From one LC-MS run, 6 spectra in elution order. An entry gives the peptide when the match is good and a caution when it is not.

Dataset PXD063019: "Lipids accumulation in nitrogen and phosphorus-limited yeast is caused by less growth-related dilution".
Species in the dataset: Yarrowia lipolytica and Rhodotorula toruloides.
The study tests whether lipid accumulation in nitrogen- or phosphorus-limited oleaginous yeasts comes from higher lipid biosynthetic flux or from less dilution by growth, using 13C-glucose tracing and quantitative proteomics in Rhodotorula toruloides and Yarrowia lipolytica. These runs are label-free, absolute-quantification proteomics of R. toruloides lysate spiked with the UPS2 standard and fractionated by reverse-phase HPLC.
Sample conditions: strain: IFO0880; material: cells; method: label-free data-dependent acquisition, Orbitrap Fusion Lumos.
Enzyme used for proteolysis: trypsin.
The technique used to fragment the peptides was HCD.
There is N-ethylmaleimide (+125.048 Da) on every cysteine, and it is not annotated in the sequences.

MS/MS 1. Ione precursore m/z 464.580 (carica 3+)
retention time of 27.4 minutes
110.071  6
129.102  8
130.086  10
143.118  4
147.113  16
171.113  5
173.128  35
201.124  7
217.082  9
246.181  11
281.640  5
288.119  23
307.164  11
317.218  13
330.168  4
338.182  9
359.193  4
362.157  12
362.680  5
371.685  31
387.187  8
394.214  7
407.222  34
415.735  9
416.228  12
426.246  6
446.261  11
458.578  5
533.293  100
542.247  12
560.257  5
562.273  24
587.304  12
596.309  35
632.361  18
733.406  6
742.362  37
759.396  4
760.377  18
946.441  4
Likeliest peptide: TVHAH(+15.99)PTVSEAVK (0.65) or TVH(+15.99)AHPTVSEAVK (0.05)
Fragment assignments, taking the likeliest candidate: 533.293 y5, 742.362 b7-H2O, 596.309 y11^2, 173.128 a2, 407.222 y8-NH3^2, 371.685 b7-H2O^2, 562.273 b5, 288.119 internal-SEA, 760.377 b7, 632.361 y6, 147.113 y1, 317.218 y3, 362.157 internal-HAH(+15.99), 587.304 y11-H2O^2, 446.261 y4, 246.181 y2, 130.086 y1-NH3, 415.735 y8^2, 338.182 b3, 217.082 internal-SE, 129.102 y1-H2O, 387.187 internal-VSEA, 201.124 b2, 733.406 y7, 110.071 immonium H, 171.113 internal-AV, 458.578 prec-H2O^3, 281.640 b5^2, 143.118 internal-AV-CO, 330.168 b6^2

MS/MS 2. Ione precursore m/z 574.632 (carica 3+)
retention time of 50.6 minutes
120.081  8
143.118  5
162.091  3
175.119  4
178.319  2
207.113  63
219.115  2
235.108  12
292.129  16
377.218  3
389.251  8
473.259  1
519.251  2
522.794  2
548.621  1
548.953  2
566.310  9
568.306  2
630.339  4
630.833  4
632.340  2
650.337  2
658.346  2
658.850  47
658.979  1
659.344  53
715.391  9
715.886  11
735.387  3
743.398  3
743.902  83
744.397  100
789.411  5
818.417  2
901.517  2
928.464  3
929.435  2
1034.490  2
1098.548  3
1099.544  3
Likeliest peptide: SFGIGQ(+0.98)SVRPTSDLTR (0.95)
Modifications: deamidation on Q6
Chemical formula: C73H120N22O26
Theoretical neutral mass: 1720.8744 Da
Intensity explained: 61%
Fragment assignments: 744.397 y14^2, 207.113 a2, 659.344 y12^2, 292.129 b3, 235.108 b2, 715.886 y13^2, 566.310 y10^2, 389.251 y3, 120.081 immonium F, 789.411 y7, 630.833 y11^2, 175.119 y1, 735.387 y14-H2O^2, 522.794 y9^2, 650.337 y12-H2O^2, 473.259 y8^2

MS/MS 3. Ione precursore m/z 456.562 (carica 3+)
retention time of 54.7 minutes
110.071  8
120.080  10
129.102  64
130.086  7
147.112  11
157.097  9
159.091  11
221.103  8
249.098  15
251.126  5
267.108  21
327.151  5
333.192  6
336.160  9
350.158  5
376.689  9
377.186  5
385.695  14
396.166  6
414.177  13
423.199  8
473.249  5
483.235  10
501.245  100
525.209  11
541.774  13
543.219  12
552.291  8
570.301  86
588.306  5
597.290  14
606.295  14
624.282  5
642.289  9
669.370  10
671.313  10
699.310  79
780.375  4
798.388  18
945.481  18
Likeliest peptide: GVEHFEVPT(-18.01)GWK (0.85)
Modifications: dehydration on T9
Chemical formula: C65H90N16O17
Theoretical neutral mass: 1366.6670 Da
Intensity explained: 69%
Fragment assignments: 570.301 y5, 699.310 b6, 129.102 a2, 267.108 internal-EH, 945.481 y8, 249.098 internal-EH-H2O, 597.290 y10-H2O^2, 606.295 y10^2, 414.177 internal-EHF, 541.774 y9^2, 543.219 internal-EHFE, 147.112 y1, 159.091 immonium W, 671.313 a6, 669.370 y6, 120.080 immonium F, 157.097 b2, 423.199 b4, 110.071 immonium H, 552.291 y5-H2O, 130.086 y1-NH3, 396.166 internal-EHF-H2O, 333.192 y2, 473.249 y4, 350.158 b6^2, 780.375 b7-H2O

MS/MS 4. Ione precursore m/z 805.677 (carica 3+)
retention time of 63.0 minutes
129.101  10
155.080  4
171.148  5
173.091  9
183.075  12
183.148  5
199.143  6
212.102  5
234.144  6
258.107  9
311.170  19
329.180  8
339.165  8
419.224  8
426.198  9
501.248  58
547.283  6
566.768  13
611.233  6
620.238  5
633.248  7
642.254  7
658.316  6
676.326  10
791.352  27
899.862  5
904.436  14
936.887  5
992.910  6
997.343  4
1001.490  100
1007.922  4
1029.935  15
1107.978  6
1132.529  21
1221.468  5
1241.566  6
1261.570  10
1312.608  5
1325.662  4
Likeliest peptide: EAGVSVSTEQIEMPLDEQGQSK with an iron(III) ion in place of three protons (+52.911 Da); the site is not settled (0.90)
Fragment assignments: 1001.490 y9, 501.248 y9^2, 791.352 y7, 1132.529 y10, 1029.935 y18^2, 904.436 y8, 566.768 y10^2, 183.075 b2-H2O, 129.101 y1-H2O, 676.326 y6, 1261.570 y11, 258.107 b3, 426.198 b5-H2O, 173.091 a2, 419.224 y4, 339.165 b4-H2O, 547.283 y5, 1107.978 y20^2, 658.316 y6-H2O, 234.144 y2

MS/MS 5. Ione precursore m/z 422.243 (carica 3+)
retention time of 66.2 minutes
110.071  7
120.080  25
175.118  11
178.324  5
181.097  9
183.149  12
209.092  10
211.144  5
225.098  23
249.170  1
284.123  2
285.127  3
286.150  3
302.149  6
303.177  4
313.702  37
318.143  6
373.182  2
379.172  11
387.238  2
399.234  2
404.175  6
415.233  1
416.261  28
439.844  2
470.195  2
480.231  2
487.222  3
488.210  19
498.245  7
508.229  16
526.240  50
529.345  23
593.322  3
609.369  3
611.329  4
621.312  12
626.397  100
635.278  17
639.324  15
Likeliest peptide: HSPGFLPLLQR (0.99)
Modifications: none
Chemical formula: C59H93N17O14
Theoretical neutral mass: 1263.7088 Da
Intensity explained: 82%
Fragment assignments: 626.397 y5, 526.240 b5, 313.702 y5^2, 416.261 y3, 120.080 immonium F, 529.345 y4, 225.098 b2, 508.229 b5-H2O, 639.324 b6, 183.149 internal-LP-CO, 621.312 b6-H2O, 175.118 y1, 379.172 b4, 110.071 immonium H, 498.245 a5, 302.149 internal-PGF, 211.144 internal-LP, 611.329 a6, 303.177 y2, 609.369 y5-NH3, 286.150 y2-NH3, 399.234 y3-NH3, 415.233 internal-PGFL

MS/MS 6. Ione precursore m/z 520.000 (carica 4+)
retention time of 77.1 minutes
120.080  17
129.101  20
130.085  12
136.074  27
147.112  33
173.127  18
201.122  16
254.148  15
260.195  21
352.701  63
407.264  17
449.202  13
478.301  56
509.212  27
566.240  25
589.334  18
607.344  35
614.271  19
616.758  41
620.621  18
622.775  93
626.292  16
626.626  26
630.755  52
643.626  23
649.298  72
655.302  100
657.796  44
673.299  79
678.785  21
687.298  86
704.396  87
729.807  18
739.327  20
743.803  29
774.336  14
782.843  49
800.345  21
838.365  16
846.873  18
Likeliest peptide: ISALQSYSELNEPEAFLK, carrying a calcium ion in place of two protons (+37.947 Da) at an undetermined site (0.90)
Fragment assignments: 704.396 y6, 352.701 y6^2, 478.301 y4, 782.843 y13^2, 657.796 y11^2, 607.344 y5, 147.112 y1, 136.074 immonium Y, 260.195 y2, 739.327 y12^2, 129.101 y1-H2O, 589.334 y5-H2O, 173.127 a2, 846.873 y14^2, 120.080 immonium F, 407.264 y3, 201.122 b2, 838.365 y14-NH3^2, 254.148 b3-H2O, 774.336 y13-NH3^2, 130.085 y1-NH3